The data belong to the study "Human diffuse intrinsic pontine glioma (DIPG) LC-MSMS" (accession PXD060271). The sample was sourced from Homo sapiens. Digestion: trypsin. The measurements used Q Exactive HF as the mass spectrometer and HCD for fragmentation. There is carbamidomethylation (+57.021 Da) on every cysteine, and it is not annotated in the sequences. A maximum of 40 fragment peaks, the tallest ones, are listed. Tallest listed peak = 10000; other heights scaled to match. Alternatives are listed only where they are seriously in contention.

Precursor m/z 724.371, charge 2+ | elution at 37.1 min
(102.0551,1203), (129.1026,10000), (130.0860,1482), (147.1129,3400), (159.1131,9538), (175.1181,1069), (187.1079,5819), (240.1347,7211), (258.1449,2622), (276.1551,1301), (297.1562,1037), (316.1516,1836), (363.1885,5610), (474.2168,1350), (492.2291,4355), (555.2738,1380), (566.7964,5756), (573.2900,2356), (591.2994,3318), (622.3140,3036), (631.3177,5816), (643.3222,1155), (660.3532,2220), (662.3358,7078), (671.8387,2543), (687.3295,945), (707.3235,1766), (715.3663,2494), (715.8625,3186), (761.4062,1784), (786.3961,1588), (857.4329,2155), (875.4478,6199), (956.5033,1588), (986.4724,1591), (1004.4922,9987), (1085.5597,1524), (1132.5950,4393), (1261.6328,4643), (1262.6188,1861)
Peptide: SVEKENVAVESEK
ID confidence: almost certain, 99%
Could also be: -
Formula: C60H102N16O25
Monoisotopic mass: 1446.7202 Da
Share of listed intensity explained: 88%
Cleavages seen: 11 of 12
Protein match: Coiled-coil domain-containing protein 9 (CCDC9, Q9Y3X0)
Residues: 60-72
Taxon: Homo sapiens
Peak identities: E immonium at 102.0551, y1-H2O at 129.1026, y1-NH3 at 130.0860, y1 at 147.1129, a2 at 159.1131, b2 at 187.1079, y2-H2O at 258.1449, y2 at 276.1551, b3 at 316.1516, y3 at 363.1885, y4-H2O at 474.2168, y4 at 492.2291, b5-H2O at 555.2738, y10²⁺ at 566.7964, b5 at 573.2900, y5 at 591.2994, y11-H2O²⁺ at 622.3140, y11²⁺ at 631.3177, y6 at 662.3358, y12-H2O²⁺ at 671.8387, b6 at 687.3295, p-H2O²⁺ at 715.3663, p-NH3²⁺ at 715.8625, y7 at 761.4062, b7 at 786.3961, b8 at 857.4329, y8 at 875.4478, b9 at 956.5033, y9-H2O at 986.4724, y9 at 1004.4922, b10 at 1085.5597, y10 at 1132.5950, y11 at 1261.6328